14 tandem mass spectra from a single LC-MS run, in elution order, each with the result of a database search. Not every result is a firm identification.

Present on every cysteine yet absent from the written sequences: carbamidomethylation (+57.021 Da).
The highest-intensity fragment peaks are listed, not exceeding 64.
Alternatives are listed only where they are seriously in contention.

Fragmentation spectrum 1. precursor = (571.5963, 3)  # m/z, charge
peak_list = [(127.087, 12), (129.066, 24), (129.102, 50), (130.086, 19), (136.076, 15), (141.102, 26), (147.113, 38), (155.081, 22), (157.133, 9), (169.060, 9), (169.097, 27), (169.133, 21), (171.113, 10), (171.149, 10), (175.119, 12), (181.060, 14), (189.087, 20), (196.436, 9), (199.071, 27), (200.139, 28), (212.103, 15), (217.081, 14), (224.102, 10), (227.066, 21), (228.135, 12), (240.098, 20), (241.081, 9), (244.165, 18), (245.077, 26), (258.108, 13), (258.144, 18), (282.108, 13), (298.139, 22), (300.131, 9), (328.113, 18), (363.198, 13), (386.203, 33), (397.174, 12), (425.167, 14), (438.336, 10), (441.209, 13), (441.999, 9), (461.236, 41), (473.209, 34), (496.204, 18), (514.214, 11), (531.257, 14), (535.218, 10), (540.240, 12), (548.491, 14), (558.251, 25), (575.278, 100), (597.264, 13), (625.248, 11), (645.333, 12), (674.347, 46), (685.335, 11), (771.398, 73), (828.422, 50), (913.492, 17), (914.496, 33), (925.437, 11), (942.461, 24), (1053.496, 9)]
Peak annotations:
mz,ion
127.09,int GP-CO
129.10,y1-H2O
130.09,y1-NH3
141.10,int PA-CO
147.11,y1
155.08,int GP
169.10,int PA
217.08,a2
227.07,b2-H2O
240.10,int EQ-H2O
245.08,b2
258.11,int EQ
258.14,y2-H2O
298.14,int PAE
300.13,int QNG
328.11,b3-H2O
386.20,y7^2
425.17,b4-H2O
461.24,y4
496.20,b5-H2O
514.21,b5
540.24,int PAEQN
558.25,y5-NH3
575.28,y5
597.26,int PAEQNG
625.25,b6-H2O
674.35,y6
771.40,y7
828.42,y8
925.44,y9-NH3
942.46,y9
1053.50,y10-NH3
Best match: EDTPAEQNGPVNGQEK
Posterior probability: 0.99
Other possibilities: none close
Mods: none; Monoisotopic mass: 1711.7649 Da; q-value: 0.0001; From protein: Heat shock protein 4b (HSPA4, A0A671WZR4); Taxon: Sparus aurata; Precursor neutral mass: 1711.767 Da; Order not shown by the fragments: E1-D2, T3-A5, E6-Q7, G13-E15

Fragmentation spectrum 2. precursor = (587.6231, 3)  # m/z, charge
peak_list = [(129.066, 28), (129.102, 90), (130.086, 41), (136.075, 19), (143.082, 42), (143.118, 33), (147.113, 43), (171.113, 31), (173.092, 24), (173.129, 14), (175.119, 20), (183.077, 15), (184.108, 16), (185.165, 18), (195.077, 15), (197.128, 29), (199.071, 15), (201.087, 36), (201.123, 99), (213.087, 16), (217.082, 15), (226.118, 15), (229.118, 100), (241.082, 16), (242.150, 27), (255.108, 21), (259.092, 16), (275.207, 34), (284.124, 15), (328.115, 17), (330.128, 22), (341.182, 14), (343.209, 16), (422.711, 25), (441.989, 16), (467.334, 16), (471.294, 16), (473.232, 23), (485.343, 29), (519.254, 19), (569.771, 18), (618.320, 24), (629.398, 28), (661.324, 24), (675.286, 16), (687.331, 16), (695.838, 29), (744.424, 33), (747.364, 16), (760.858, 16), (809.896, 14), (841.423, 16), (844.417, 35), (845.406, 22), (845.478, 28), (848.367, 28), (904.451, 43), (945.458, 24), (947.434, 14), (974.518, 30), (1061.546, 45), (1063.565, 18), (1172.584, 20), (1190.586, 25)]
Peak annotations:
mz,ion
129.10,y1-H2O
130.09,y1-NH3
143.08,b2
147.11,y1
242.15,b3
275.21,y2
330.13,int EAE
467.33,y4-H2O
485.34,y4
629.40,y6
687.33,y13-NH3^2
695.84,y13^2
744.42,y7
809.90,y15^2
845.41,y16^2
845.48,y8
974.52,y9
1061.55,y10
1172.58,y11-H2O
1190.59,y11
Best match: AAVEAEESETDGSPIKK
Posterior probability: 0.99
Other possibilities: none close
Mods: none; Monoisotopic mass: 1759.8476 Da; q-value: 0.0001; From protein: non-specific serine/threonine protein kinase (VRK1, A0A671XG79); Taxon: Sparus aurata; Precursor neutral mass: 1759.847 Da; Order not shown by the fragments: A5-E6, G12-S13, P14-I15

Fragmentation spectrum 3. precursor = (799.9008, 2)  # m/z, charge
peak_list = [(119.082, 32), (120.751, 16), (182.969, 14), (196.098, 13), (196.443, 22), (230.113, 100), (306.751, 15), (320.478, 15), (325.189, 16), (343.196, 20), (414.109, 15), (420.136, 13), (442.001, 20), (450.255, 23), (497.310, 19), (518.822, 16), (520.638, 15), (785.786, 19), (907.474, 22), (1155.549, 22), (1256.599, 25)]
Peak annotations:
mz,ion
230.11,b2
325.19,b3-H2O
343.20,b3
450.26,y4
907.47,y8
1155.55,y10
1256.60,y11
Best match: TQITTM(ox)QTEVTTTK
Posterior probability: 0.90
Other possibilities: none close
Mods: oxidation on M6; Monoisotopic mass: 1597.7869 Da; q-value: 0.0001; From protein: POF1B helix-loop-helix domain-containing protein (pof1b, A0A671VND1); Taxon: Sparus aurata; Precursor neutral mass: 1597.787 Da; Order not shown by the fragments: T1-Q2, T5-M6, Q7-V10, T11-K14

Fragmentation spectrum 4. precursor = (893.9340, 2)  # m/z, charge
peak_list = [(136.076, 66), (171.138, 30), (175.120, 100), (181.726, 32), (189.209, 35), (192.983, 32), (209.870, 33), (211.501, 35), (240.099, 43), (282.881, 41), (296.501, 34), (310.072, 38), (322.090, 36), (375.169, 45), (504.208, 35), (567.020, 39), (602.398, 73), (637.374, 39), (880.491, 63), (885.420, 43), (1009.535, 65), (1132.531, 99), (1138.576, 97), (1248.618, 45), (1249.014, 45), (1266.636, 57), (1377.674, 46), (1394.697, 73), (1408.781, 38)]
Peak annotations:
mz,ion
136.08,Imm-Y
375.17,b3-H2O
504.21,b4-NH3
602.40,y5
880.49,y7
885.42,precursor-NH3^2
1009.54,y8
1138.58,y9
1248.62,y10-H2O
1266.64,y10
1377.67,y11-NH3
1394.70,y11
Best match: YTQQQEEYDSVLRK
Posterior probability: 0.90
Other possibilities: none close
Mods: none; Monoisotopic mass: 1785.8533 Da; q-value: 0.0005; From protein: Desmoplakin b (LOC115591463, A0A671W225); Taxon: Sparus aurata; Precursor neutral mass: 1785.853 Da; Order not shown by the fragments: Y1-Q3, Y8-D9, S10-K14

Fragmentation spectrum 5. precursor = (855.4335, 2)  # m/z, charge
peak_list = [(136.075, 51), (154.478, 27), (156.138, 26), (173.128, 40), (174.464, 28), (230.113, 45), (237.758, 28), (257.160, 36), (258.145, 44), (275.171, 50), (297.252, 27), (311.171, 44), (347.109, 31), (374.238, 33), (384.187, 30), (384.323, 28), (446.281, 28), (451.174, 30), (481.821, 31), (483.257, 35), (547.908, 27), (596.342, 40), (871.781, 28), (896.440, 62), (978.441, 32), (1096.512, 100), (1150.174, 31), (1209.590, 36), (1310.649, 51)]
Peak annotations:
mz,ion
136.08,Imm-Y
173.13,a2
230.11,int TQ
257.16,y2-H2O
258.15,y2-NH3
275.17,y2
311.17,b3-H2O
374.24,y3
483.26,b5-H2O
596.34,b6-H2O
896.44,y7
1096.51,y9
1209.59,y10
1310.65,y11
Best match: VTQATLAEYEETVQK
Posterior probability: 0.90
Other possibilities: none close
Mods: none; Monoisotopic mass: 1708.8519 Da; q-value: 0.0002; From protein: aldehyde dehydrogenase (NAD(+)) (ALDH7A1, A0A671URL5); Taxon: Sparus aurata; Precursor neutral mass: 1708.852 Da; Order not shown by the fragments: V1-A4, A7-E8, Y9-T12, Q14-K15

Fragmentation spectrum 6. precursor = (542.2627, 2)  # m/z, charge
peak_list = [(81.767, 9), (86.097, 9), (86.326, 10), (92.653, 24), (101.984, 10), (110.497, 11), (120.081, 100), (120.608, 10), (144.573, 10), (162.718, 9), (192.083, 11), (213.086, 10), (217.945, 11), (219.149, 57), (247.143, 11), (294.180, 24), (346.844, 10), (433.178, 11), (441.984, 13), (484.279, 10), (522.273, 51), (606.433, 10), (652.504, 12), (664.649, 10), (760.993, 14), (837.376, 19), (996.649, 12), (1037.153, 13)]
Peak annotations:
mz,ion
120.08,Imm-F
213.09,int DP
219.15,a2
247.14,b2
294.18,y2
522.27,y4
837.38,y7
Best match: VFAEDPMFK
Posterior probability: 0.90
Other possibilities: none close
Mods: none; Monoisotopic mass: 1082.5107 Da; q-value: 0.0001; From protein: Fetuin B (LOC115591718, A0A671VS13); Taxon: Sparus aurata; Precursor neutral mass: 1082.511 Da; Order not shown by the fragments: V1-F2, A3-D5, P6-M7, F8-K9

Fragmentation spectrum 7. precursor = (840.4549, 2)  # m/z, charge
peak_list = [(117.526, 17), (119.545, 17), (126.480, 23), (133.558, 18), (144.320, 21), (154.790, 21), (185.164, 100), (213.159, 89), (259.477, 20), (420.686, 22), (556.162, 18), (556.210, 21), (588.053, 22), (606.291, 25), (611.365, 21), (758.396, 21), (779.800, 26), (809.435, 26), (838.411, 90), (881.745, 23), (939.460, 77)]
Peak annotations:
mz,ion
185.16,a2
213.16,b2
838.41,y7
939.46,y8
Best match: VIINSTITPNMTFTK
Posterior probability: 0.60
Other possibilities: anything else - 0.40
Precursor neutral mass: 1678.895 Da

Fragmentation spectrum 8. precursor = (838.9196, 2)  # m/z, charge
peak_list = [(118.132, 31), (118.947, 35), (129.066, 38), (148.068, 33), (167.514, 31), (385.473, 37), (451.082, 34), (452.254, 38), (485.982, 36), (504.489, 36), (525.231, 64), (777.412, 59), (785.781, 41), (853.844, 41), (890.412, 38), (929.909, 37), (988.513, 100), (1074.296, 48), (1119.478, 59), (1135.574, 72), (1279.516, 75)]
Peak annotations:
mz,ion
525.23,b5-NH3
777.41,y7
988.51,y9
1135.57,y10
Best match: QEGNIFPNPDATFVK
Posterior probability: 0.60
Other possibilities: anything else - 0.40
Precursor neutral mass: 1675.825 Da

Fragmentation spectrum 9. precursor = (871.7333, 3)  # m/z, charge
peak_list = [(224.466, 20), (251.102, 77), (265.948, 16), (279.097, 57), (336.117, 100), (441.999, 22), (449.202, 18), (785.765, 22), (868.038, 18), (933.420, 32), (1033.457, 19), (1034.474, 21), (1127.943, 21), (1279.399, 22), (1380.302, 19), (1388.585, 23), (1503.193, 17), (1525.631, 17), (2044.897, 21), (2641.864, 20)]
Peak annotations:
mz,ion
251.10,a2
279.10,b2
336.12,b3
449.20,b4
1033.46,y17^2
1388.59,y11
1525.63,y12
Best match: DYGLVTTPQLHYMVCCQNTQGK
Posterior probability: 0.90
Other possibilities: none close
Mods: only the fixed ones; Monoisotopic mass: 2612.1822 Da; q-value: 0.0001; From protein: Phosphoacetylglucosamine mutase (PGM3, A0A671WXV4); Taxon: Sparus aurata; Precursor neutral mass: 2612.178 Da; Order not shown by the fragments: D1-Y2, T6-L10, Y12-K22

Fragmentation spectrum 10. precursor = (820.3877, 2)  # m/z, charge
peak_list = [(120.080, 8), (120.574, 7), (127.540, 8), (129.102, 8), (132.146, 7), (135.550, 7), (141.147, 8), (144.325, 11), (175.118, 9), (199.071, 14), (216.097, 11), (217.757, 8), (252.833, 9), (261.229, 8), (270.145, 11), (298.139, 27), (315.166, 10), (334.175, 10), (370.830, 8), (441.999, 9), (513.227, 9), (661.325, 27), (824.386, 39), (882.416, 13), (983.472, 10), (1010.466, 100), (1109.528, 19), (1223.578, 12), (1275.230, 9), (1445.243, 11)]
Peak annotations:
mz,ion
175.12,y1
199.07,b2-H2O
216.10,int TN
298.14,b3-H2O
315.17,int VTN
513.23,b5-H2O
661.33,y6
824.39,y7
1010.47,y8
1109.53,y9
1223.58,y10
Best match: DTVTNVWYSVNGER
Posterior probability: 0.90
Other possibilities: none close
Mods: none; Monoisotopic mass: 1638.7638 Da; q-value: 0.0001; From protein: Eukaryotic translation initiation factor 3 subunit I (EIF3I, A0A671THB7); Taxon: Sparus aurata; Precursor neutral mass: 1638.761 Da; Order not shown by the fragments: D1-T4, S9-E13

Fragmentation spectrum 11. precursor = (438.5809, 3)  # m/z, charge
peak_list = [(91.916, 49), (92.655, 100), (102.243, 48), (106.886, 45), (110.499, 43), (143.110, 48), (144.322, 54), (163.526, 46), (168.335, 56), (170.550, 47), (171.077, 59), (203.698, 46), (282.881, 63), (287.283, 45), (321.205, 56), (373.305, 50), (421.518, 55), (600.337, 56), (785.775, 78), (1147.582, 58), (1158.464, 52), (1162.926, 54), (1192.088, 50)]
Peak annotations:
mz,ion
600.34,b6
Best match: RTAAVTNTNLPR
Posterior probability: 0.60
Other possibilities: anything else - 0.40
Precursor neutral mass: 1312.721 Da

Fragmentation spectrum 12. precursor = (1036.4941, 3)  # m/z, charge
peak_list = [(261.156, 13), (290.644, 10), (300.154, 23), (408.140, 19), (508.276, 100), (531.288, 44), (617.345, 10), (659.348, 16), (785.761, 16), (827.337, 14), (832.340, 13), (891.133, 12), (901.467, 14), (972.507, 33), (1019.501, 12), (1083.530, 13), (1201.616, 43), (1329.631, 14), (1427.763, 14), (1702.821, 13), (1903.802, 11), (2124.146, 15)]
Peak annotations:
mz,ion
261.16,y2
408.14,int YDE
531.29,y5
659.35,y6
832.34,b14-NH3^2
901.47,y8
972.51,y9
1083.53,y10-NH3
1201.62,y11
1427.76,y13
Best match: QMENADAERDIYDELLTQAEIQGNVNK
Posterior probability: 0.90
Other possibilities: none close
Mods: none; Monoisotopic mass: 3106.4513 Da; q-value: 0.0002; From protein: IQ motif containing GTPase activating protein 1 (IQGAP1, A0A671W2W0); Taxon: Sparus aurata; Precursor neutral mass: 3106.460 Da; Order not shown by the fragments: Q1-E14, T17-Q18, E20-I21, G23-V25, N26-K27

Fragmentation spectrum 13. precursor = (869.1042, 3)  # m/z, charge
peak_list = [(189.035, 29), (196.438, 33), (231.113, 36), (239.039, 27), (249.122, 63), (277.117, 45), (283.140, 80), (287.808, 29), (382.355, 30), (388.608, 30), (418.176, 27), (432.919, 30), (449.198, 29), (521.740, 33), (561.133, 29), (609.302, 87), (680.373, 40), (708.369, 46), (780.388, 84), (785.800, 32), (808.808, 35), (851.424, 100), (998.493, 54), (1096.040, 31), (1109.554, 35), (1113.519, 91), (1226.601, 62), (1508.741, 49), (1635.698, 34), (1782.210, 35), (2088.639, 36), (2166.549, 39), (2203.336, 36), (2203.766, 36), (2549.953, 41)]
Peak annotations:
mz,ion
249.12,a2
277.12,b2
283.14,int PGQ
609.30,int PPWLD
708.37,int PPWLDV
780.39,y6
851.42,y7
998.49,b8
1113.52,y9
1226.60,y10
1508.74,y13
Best match: EFIPPWLDVPGQIDFAAEEYLR
Posterior probability: 0.90
Other possibilities: none close
Mods: none; Monoisotopic mass: 2604.2900 Da; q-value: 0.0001; From protein: Cytosolic phospholipase A2 gamma-like (LOC115595921, A0A671V3Z8); Taxon: Sparus aurata; Precursor neutral mass: 2604.291 Da; Order not shown by the fragments: E1-F2, I3-D8, P10-Q12, D14-F15, A17-R22

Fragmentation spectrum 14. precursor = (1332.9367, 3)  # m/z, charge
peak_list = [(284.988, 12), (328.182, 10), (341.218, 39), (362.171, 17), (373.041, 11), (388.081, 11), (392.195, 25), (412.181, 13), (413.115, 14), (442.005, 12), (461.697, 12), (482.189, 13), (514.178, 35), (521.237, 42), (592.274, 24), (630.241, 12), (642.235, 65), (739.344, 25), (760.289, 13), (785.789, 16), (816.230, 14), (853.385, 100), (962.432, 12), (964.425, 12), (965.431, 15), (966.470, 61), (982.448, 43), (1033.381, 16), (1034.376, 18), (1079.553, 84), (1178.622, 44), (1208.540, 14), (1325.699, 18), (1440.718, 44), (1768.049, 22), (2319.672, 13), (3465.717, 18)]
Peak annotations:
mz,ion
341.22,b3
362.17,int DFV
392.20,y3
412.18,int GEQP
514.18,int PDDGE
521.24,y4
592.27,y5
642.24,int PDDGEQ
739.34,y6
853.39,y7
966.47,y8
982.45,b9
1079.55,y9
1178.62,y10
1208.54,b11
1325.70,y11
1440.72,y12
Best match: NILPDDGEQPEGSEEMTGDINDSIDFVLLNFAEMNK
Posterior probability: 0.90
Other possibilities: none close
Mods: none; Monoisotopic mass: 3995.7929 Da; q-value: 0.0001; From protein: Vacuolar protein sorting-associated protein 35 (VPS35, A0A671U9A4); Taxon: Sparus aurata; Precursor neutral mass: 3995.788 Da; Order not shown by the fragments: N1-L3, P4-Q9, P10-E11, G12-I24, M34-K36

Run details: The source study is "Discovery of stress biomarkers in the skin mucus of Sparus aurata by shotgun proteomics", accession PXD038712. The sample comes from Sparus aurata. Gilthead seabream were exposed to mild and more intense levels of different stressors (overcrowding, repeated net-handling, hypoxia) in triplicate tanks, with four fish per tank sampled. Skin mucus proteomes were profiled by shotgun proteomics to find minimally invasive stress biomarkers and stress-related pathway changes. Recorded for this sample: material: skin mucus; treatment: hypoxia. Proteins were cut into peptides with trypsin. Instrument = Q Exactive.